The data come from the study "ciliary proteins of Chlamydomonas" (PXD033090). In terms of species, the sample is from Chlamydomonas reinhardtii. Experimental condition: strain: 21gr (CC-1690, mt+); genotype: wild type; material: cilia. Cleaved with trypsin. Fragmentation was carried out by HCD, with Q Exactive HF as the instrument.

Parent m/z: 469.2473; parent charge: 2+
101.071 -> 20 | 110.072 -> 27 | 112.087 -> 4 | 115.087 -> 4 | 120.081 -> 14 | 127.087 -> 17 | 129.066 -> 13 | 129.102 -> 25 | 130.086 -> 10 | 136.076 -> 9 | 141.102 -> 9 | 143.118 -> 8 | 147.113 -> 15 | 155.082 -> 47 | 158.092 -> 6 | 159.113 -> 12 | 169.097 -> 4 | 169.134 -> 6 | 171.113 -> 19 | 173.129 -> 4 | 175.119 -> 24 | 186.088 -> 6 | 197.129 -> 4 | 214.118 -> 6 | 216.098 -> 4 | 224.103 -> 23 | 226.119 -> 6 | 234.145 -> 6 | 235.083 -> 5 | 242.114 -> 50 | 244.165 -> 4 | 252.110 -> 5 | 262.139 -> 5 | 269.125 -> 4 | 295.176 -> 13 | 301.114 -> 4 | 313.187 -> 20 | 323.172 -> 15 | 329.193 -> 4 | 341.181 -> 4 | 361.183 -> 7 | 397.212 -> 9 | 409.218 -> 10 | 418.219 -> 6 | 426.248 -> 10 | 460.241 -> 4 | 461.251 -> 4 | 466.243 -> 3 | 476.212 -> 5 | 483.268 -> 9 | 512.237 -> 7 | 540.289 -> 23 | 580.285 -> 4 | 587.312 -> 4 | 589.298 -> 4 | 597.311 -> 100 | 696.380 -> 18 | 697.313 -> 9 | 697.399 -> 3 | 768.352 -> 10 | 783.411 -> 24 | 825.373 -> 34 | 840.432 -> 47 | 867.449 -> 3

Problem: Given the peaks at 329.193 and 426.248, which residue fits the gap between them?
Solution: The observed gap, 97.055, agrees with the residue mass of proline (P), 97.053.

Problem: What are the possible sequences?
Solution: PGSVGGGPPGR
Assignment confidence: confident

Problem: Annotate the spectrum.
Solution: 175.119 is y1 +R, 329.193 is y3 +PG, 426.248 is y4 +P, 483.268 is y5 +G, 540.289 is y6 +G, 597.311 is y7 +G, 696.380 is y8 +V, 783.411 is y9 +S, 840.432 is y10 +G, 155.082 is b2 +PG, 242.114 is b3 +S, 341.181 is b4 +V, 158.092 is y1-NH3, 409.218 is y4-NH3, 466.243 is y5-NH3, 580.285 is y7-NH3, 224.103 is b3-H2O, 323.172 is b4-H2O, 127.087 is a2, 214.118 is a3, 313.187 is a4, 460.241 is precursor-H2O++, 269.125 is internal-GGGP, 112.087 is imm. R-NH3

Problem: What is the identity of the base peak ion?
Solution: What appears at m/z 597.311 is y7, namely the last 7 residues (GGGPPGR), charge 1+.